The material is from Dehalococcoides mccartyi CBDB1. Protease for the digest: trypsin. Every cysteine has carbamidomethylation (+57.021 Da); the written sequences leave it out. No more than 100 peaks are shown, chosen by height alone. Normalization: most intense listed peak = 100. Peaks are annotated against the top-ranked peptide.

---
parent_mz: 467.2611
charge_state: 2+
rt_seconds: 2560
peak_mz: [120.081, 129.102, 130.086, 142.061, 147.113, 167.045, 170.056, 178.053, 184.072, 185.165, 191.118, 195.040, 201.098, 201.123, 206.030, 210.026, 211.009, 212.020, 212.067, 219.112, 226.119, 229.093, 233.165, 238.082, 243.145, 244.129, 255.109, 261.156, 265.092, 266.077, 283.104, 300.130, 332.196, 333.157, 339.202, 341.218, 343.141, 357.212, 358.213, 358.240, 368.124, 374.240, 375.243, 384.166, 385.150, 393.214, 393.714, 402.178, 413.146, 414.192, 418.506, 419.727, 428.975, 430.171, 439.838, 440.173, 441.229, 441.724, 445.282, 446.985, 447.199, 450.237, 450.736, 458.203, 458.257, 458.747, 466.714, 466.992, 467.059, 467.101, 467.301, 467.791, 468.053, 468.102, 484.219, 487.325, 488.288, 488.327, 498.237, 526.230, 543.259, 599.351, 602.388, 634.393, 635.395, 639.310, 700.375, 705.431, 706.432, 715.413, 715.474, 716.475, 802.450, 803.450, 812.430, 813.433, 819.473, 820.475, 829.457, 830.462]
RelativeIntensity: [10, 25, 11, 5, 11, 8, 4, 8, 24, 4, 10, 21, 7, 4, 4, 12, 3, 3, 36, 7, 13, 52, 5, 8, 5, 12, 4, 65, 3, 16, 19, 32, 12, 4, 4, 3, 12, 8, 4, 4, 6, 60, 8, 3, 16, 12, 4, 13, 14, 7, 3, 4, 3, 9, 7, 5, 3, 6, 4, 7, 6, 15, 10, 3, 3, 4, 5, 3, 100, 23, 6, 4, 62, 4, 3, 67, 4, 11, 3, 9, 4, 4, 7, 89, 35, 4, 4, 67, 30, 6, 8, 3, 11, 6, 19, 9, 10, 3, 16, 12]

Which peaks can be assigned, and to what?
  147.113 y1 +K
  261.156 y2 +N
  374.240 y3 +L
  487.325 y4 +L
  634.393 y5 +F
  705.431 y6 +A
  819.473 y7 +N
  229.093 b2 +NN
  300.130 b3 +A
  447.199 b4 +F
  129.102 y1-18
  130.086 y1-17
  243.145 y2-18
  244.129 y2-17
  357.212 y3-17
  802.450 y7-17
  212.067 b2-17
  283.104 b3-17
  430.171 b4-17
  543.259 b5-17
  201.098 a2
  458.257 prec-18^2+
  458.747 prec-17^2+
  191.118 AF-28 internal
  219.112 AF internal
  332.196 AFL internal
  333.157 NAF internal
  341.218 LLN internal
  445.282 AFLL internal
  488.288 FLLN internal
  120.081 imm(F)
  358.213 y3-17 isotope
  375.243 y3 isotope
  488.327 y4 isotope
  635.395 y5 isotope
  706.432 y6 isotope
  803.450 y7-17 isotope
  820.475 y7 isotope

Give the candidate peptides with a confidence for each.
NNAFLLNK
Posterior probability: 99%

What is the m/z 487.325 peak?
It is y4 at m/z 487.325: the last 4 residues (LLNK), charge 1+.